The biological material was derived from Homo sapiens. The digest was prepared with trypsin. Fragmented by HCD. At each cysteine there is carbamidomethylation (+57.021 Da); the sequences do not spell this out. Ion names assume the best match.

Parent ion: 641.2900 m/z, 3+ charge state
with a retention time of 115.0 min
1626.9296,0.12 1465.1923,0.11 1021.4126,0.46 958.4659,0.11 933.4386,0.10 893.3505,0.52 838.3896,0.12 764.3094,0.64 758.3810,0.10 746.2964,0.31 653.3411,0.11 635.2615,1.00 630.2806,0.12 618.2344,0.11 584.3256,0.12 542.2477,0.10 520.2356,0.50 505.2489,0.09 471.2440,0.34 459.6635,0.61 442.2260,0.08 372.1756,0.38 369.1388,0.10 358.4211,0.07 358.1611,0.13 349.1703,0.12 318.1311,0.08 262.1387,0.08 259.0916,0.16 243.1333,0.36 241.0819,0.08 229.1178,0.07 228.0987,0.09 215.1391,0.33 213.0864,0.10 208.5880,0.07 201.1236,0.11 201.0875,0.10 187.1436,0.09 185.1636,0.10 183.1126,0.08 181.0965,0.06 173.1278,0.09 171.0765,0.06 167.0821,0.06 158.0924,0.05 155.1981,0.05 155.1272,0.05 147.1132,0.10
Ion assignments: y1 +K (147.11), y2 +D (262.14), y3 +S (349.17), y5 +GN (520.24), y6 +N(+0.98) (635.26), y6 2+ (318.13), y7 +E (764.31), y8 +E (893.35), y10 +GA (1021.41), b2 +LE (243.13), b3 +E (372.18), b4 +V (471.24), b5 +L (584.33), b9 (958.47), y6-NH3 (618.23), y7-H2O (746.30), b6-H2O (653.34), a2 (215.14), internal-LS-CO (173.13), internal-LS-H2O (183.11), internal-AE (201.09), internal-LS (201.12), internal-EV (229.12), internal-EE-H2O (241.08), internal-EE (259.09), internal-EEV (358.16)
Peptide matches:
- LEEVLSTEGAEEN(+0.98)GNSDK (very strong)
PTMs: deamidation on N13
Elemental formula: C77H124N20O37
Precursor mass error: +2.4 ppm
From protein: Protein phosphatase 1G (PPM1G, O15355)
Species: Homo sapiens
Precursor neutral mass: 1920.848 Da
Residues the ladder does not order: L1-E2, S6-E8, G14-N15